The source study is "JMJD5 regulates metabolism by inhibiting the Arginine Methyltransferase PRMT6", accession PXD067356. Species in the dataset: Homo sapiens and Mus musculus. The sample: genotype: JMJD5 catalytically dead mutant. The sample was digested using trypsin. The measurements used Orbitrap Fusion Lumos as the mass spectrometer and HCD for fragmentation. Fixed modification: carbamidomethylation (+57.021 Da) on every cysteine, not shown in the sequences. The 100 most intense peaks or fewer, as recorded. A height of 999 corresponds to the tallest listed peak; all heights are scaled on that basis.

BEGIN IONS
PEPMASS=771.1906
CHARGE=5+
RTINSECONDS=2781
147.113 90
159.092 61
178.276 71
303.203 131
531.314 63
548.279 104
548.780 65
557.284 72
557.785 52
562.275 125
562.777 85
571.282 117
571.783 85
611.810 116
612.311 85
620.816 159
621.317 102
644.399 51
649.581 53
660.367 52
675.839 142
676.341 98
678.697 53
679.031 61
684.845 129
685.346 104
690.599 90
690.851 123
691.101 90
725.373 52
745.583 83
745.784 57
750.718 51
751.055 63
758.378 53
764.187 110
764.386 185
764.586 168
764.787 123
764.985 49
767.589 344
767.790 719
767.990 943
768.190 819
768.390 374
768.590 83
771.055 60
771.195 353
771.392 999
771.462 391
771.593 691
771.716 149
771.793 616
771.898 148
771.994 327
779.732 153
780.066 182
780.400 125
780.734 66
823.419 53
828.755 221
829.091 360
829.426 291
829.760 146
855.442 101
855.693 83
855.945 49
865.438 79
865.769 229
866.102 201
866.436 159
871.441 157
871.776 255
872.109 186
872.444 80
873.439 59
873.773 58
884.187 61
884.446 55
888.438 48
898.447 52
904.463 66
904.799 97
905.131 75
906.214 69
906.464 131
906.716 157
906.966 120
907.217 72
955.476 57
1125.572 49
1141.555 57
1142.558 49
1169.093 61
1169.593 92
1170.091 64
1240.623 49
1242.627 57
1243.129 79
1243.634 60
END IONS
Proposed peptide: ETGFHRGLGWVQFSSEEGLRNALQQENHIIDGVK
Est. probability: 0.99
Precursor mass error: +0.7 ppm
Share of listed intensity explained: 71%
Protein: SRA stem-loop-interacting RNA-binding protein, mitochondrial (SLIRP, Q9GZT3)
Residues: 55-88
Organism: Homo sapiens
Measured neutral mass: 3850.917 Da
Order not fixed by the main ion series: E1-L8, S15-E16, E17-H28, I30-D31, G32-V33
Identified fragments: 147.113 = y1, 159.092 = imm(W), 303.203 = y3, 531.314 = y5, 562.275 = b10-18(2+), 562.777 = b10-18(2+)+i, 571.282 = b10(2+), 571.783 = b10(2+)+i, 611.810 = b11-18(2+), 612.311 = b11-18(2+)+i, 620.816 = b11(2+), 621.317 = b11(2+)+i, 644.399 = y6, 675.839 = b12-18(2+), 676.341 = b12-18(2+)+i, 678.697 = y18(3+), 679.031 = y18(3+)+i, 684.845 = b12(2+), 685.346 = b12(2+)+i, 750.718 = y20(3+), 751.055 = y20(3+)+i, 758.378 = b13(2+), 767.589 = prec-18(5+), 767.790 = prec-17(5+), 767.990 = prec-17(5+)+i, 768.190 = prec-17(5+)+2i, 768.390 = prec-17(5+)+3i, 771.195 = prec(5+), 771.392 = prec(5+)+i, 771.593 = prec(5+)+2i, 771.793 = prec(5+)+3i, 779.732 = y21(3+), 780.066 = y21(3+)+i, 780.400 = y21(3+)+2i, 780.734 = y21(3+)+3i, 828.755 = y22(3+), 829.091 = y22(3+)+i, 829.426 = y22(3+)+2i, 829.760 = y22(3+)+3i, 871.441 = y23(3+), 871.776 = y23(3+)+i, 872.109 = y23(3+)+2i, 872.444 = y23(3+)+3i, 898.447 = b8, 904.463 = y24(3+), 904.799 = y24(3+)+i, 905.131 = y24(3+)+2i, 955.476 = b9, 1125.572 = y20(2+), 1141.555 = b10, 1142.558 = b10+i, 1169.093 = y21(2+), 1169.593 = y21(2+)+i, 1170.091 = y21(2+)+2i, 1240.623 = b11, 1242.627 = y22(2+), 1243.129 = y22(2+)+i, 1243.634 = y22(2+)+2i